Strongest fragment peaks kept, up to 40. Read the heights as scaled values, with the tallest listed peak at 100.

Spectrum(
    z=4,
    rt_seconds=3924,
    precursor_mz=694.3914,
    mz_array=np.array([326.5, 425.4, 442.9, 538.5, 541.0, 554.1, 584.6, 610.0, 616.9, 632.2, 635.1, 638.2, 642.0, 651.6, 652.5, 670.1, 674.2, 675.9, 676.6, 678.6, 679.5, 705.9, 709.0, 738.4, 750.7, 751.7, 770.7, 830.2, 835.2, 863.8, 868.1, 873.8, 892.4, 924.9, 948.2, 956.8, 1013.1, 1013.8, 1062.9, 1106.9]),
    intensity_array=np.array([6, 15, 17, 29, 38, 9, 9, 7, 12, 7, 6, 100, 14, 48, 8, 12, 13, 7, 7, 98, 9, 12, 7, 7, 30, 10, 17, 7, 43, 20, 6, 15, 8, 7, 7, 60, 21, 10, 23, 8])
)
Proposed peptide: (tmtpro)-M(ox)K(tmtpro)PVSDQEENELVILHLR (confidence 0.99)
Share of listed intensity explained: 58% | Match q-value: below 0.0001 | Protein: TBC1 domain family member 4 (TBC1D4, O60343) | Residues: 502-519 | Protein's organism: Homo sapiens | Residues the ladder does not order: M1-K2, P3-V4, H16-R18
Fragment annotation:
326.5: y5^2+
425.4: y3
442.9: b2^2+
538.5: y4
541.0: b4^2+
554.1: y9^2+
584.6: b5^2+
642.0: b6^2+
651.6: y5
652.5: y5 iso1
674.2: y11-H2O^2+
705.9: b7^2+
750.7: y6
751.7: y6 iso1
770.7: b8^2+
835.2: b9^2+
863.8: y7
892.4: b10^2+
956.8: b11^2+
1013.1: b12^2+
1062.9: b13^2+
1106.9: y9

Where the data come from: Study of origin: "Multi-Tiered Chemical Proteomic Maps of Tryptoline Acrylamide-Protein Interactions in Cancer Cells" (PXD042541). The biological source of the sample is Homo sapiens. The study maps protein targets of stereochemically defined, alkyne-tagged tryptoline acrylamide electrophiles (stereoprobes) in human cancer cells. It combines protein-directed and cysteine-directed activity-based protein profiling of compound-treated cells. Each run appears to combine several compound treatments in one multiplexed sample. Experimental condition: strain: Ramos; material: cells. Digested with trypsin. How were the ions fragmented? By CID. Fragments were measured at unit resolution, so match them within 0.5 m/z.